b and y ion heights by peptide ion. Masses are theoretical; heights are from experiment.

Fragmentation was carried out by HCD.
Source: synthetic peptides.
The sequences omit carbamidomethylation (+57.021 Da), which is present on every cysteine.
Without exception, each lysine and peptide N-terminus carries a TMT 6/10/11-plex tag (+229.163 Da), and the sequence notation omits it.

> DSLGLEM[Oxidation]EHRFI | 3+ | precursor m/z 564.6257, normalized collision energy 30
BEGIN PEAKS
132.102	2 y1
279.170	8 y2
286.669	19 y4(2+)
345.197	16 b1
351.190	4 y5(2+)
424.708	22 y6(2+)
432.229	10 b2
435.271	23 y3
489.229	16 y7(2+)
545.313	17 b3
545.771	7 y8(2+)
572.330	41 y4
574.282	5 y9(2+)
602.335	100 b4
629.303	7 b9(2+)
701.373	25 y5
707.353	13 b10(2+)
715.419	51 b5
780.888	2 b11(2+)
844.461	28 b6
848.408	17 y6
977.451	11 y7
991.497	2 b7
1120.539	4 b8
END PEAKS

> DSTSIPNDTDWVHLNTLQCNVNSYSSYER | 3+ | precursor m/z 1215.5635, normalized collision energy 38
BEGIN PEAKS
175.119	14 y1
304.162	2 y2
345.197	13 b1
432.229	7 b2
467.225	3 y3
533.277	11 b3
554.257	4 y4
620.309	51 b4
641.289	8 y5
733.393	100 b5
804.352	6 y6
810.360	2 y13(2+)
849.402	11 b13(2+)
891.384	8 y7
905.944	5 b14(2+)
944.489	4 b7
962.966	5 b15(2+)
1005.427	13 y8
1013.489	2 b16(2+)
1042.976	4 y17(2+)
1059.516	13 b8
1104.496	5 y9
1218.539	6 y10
1275.590	29 b10
1378.569	9 y11
1461.670	6 b11
1506.628	5 y12
1560.738	7 b12
1619.712	3 y13
1720.760	4 y14
1947.886	3 y16
END PEAKS

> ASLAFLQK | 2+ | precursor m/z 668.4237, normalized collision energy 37
BEGIN PEAKS
301.207	50 b1
376.276	67 y1
388.239	67 b2
501.323	62 b3
504.334	60 y2
572.361	100 b4
617.418	54 y3
719.429	89 b5
764.487	55 y4
832.513	51 b6
835.524	50 y5
948.608	20 y6
960.572	29 b7
1035.640	39 y7
END PEAKS

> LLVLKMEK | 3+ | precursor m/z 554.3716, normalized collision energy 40
BEGIN PEAKS
343.254	100 b1
376.276	64 y1
456.338	91 b2
497.312	14 y4(2+)
505.318	26 y2
513.378	19 b5(2+)
553.854	41 y5(2+)
555.407	46 b3
578.898	6 b6(2+)
603.388	33 y6(2+)
636.359	44 y3
643.420	13 b7(2+)
659.930	44 y7(2+)
668.491	23 b4
993.617	10 y4
1106.701	13 y5
1205.769	4 y6
1318.853	3 y7
END PEAKS

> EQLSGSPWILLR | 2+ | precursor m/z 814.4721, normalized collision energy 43
BEGIN PEAKS
175.119	100 y1
288.203	13 y2
359.213	83 b1
401.287	17 y3
487.271	72 b2
514.371	9 y4
600.355	32 b3
687.387	21 b4
700.450	2 y5
744.409	27 b5
797.503	19 y6
831.441	69 b6
884.535	4 y7
928.494	4 b7
941.557	9 y8
1028.589	15 y9
1114.573	17 b8
1141.673	9 y10
1227.657	5 b9
1269.731	10 y11
END PEAKS

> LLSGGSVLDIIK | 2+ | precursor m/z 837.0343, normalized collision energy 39
BEGIN PEAKS
343.254	100 b1
376.276	95 y1
456.338	56 b2
489.360	42 y2
543.370	27 b3
600.392	13 b4
602.444	65 y3
657.413	12 b5
717.471	23 y4
744.445	29 b6
830.555	18 y5
843.514	22 b7
929.623	6 y6
956.598	13 b8
1016.655	3 y7
1071.625	63 b9
1073.677	6 y8
1130.698	10 y9
1184.709	16 b10
1217.730	17 y10
1297.793	9 b11
1330.814	13 y11
END PEAKS

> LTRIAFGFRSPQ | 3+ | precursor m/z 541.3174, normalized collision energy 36
BEGIN PEAKS
147.076	41 y1
244.129	100 y2
300.705	64 b3(2+)
331.161	15 y3
343.254	24 b1
392.766	8 b5(2+)
419.714	6 y7(2+)
444.302	14 b2
487.262	7 y4
494.811	24 b7(2+)
568.345	29 b8(2+)
634.331	21 y5
640.349	17 y11(2+)
691.352	70 y6
838.421	56 y7
909.458	34 y8
1022.542	16 y9
END PEAKS

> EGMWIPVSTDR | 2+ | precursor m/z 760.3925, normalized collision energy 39
BEGIN PEAKS
175.119	100 y1
290.146	7 y2
359.213	28 b1
391.194	4 y3
416.234	25 b2
478.226	8 y4
547.275	58 b3
674.347	36 y6
733.354	68 b4
787.431	8 y7
846.438	36 b5
943.491	1 b6
973.510	8 y8
1042.559	3 b7
1104.551	3 y9
1161.572	13 y10
1345.666	3 b10
END PEAKS

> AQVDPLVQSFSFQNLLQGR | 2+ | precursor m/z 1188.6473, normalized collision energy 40
BEGIN PEAKS
175.119	7 y1
232.140	5 y2
301.207	41 b1
360.199	5 y3
429.266	62 b2
473.283	6 y4
528.334	17 b3
586.367	5 y5
643.361	100 b4
700.410	5 y6
740.414	7 b5
828.469	4 y7
853.498	20 b6
952.567	15 b7
975.537	6 y8
1062.569	8 y9
1080.625	6 b8
1209.637	6 y10
1296.670	15 y11
1314.725	2 b10
1424.728	15 y12
1523.797	10 y13
1636.881	3 y14
1733.933	75 y15
1848.960	7 y16
1948.029	2 y17
END PEAKS